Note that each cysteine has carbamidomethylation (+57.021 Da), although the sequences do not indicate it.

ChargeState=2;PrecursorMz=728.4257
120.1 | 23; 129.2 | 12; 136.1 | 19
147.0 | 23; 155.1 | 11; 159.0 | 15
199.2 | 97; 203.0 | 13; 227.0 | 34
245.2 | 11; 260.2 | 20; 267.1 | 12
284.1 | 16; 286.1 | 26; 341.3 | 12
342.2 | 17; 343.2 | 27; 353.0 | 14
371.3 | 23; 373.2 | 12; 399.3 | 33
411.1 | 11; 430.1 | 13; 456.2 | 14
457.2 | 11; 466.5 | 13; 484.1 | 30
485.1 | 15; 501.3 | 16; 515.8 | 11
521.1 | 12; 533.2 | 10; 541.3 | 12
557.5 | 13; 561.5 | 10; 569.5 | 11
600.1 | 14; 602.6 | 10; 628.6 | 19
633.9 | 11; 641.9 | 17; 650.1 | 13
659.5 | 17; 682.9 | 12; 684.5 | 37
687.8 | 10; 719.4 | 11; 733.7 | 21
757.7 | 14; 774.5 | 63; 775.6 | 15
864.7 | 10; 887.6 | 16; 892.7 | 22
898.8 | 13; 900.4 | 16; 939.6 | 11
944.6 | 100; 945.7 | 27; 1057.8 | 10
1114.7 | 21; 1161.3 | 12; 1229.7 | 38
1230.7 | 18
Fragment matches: y1-H2O (129.2) | y1 (147.0) | a2 (199.2) | b2 (227.0) | y2 (260.2) | b3 (342.2) | a4 (371.3) | y3 (373.2) | b4 (399.3) | y4 (501.3) | a6 (541.3) | b6 (569.5) | y5 (602.6) | y6 (659.5) | precursor-H2O++ (719.4) | y7 (774.5) | y7 isotope (775.6) | y8 (887.6) | y9 (944.6) | y9 isotope (945.7) | y10 (1057.8) | y11 (1114.7) | y12 (1229.7) | y12 isotope (1230.7)
Proposed peptide: ILDGLGLDGTQILK
How sure: almost certain
Modifications: none
Precursor mass error: +1.6 ppm
Residues the ladder does not order: none

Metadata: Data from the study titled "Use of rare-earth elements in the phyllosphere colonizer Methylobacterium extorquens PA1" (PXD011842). Sample from Methylorubrum extorquens PA1. The sample: strain: PA1; material: bacterial cells. Enzyme: trypsin. The instrument was Orbitrap Fusion, and the fragmentation method was HCD. Fragment masses are of low resolution, good to about 0.5 m/z.